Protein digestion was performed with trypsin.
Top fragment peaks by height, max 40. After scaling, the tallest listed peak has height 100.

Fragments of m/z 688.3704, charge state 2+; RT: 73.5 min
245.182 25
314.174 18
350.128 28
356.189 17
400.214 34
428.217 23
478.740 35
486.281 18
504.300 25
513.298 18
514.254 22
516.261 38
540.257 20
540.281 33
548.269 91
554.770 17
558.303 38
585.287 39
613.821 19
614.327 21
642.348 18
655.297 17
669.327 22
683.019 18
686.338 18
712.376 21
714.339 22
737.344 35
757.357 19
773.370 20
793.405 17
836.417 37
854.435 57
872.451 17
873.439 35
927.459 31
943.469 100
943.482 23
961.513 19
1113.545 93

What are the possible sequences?
SALQNATSVASTLL 99%

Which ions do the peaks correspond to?
245.18 y2; 356.19 int. LQN; 400.21 b4; 486.28 y5-H2O; 504.30 y5; 514.25 b5; 585.29 b6; 686.34 b7; 773.37 b8; 854.44 b9-H2O; 872.45 b9; 943.48 b10; 1113.55 b12-H2O

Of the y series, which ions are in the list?
y2 and y5.

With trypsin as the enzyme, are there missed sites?
Missed cleavages: none.

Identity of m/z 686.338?
That peak, m/z 686.338, is b7: the first 7 residues (SALQNAT), charge 1+.

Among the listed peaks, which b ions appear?
b4, b5, b6, b7, b8, b9 and b10.